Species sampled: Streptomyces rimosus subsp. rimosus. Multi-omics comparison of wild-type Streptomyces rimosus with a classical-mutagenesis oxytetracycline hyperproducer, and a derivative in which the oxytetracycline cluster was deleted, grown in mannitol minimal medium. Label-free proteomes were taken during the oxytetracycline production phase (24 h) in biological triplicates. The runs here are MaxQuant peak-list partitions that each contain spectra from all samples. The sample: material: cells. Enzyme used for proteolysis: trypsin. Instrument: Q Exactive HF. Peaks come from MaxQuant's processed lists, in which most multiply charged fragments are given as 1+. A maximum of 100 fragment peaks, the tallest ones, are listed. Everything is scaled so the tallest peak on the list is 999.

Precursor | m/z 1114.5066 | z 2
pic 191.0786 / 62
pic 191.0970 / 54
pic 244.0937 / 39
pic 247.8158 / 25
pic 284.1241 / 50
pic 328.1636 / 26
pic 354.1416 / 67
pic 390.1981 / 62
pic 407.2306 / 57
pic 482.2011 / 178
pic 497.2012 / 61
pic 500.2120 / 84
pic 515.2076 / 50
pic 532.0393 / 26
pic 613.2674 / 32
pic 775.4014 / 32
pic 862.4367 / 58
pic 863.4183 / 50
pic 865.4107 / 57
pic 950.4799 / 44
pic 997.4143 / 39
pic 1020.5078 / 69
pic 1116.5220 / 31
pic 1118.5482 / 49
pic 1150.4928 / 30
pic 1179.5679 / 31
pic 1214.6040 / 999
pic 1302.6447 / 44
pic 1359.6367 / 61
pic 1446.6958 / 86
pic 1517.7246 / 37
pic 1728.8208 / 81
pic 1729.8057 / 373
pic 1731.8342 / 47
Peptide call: GAAGDGAPDASGSPPASSGQSLNEK
ID confidence: 90%
Other candidates: none
Modified residues: none
Formula: C89H142N28O39
Cleavages seen: 6 of 24
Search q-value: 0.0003
From protein: Acid-resistance membrane protein (SRIMR7_05870, A0ABY3YUP7)
Order taken from the database: G1-A7, P8-S13, A16-S17, G19-L22, N23-K25
Annotated peaks: 244.09 internal NE, 284.12 internal APD, 354.14 b5-H2O, 390.20 y3, 482.20 b7-H2O, 500.21 b7, 775.40 y7, 862.44 y8, 1020.51 y10, 1214.60 y12, 1728.82 y18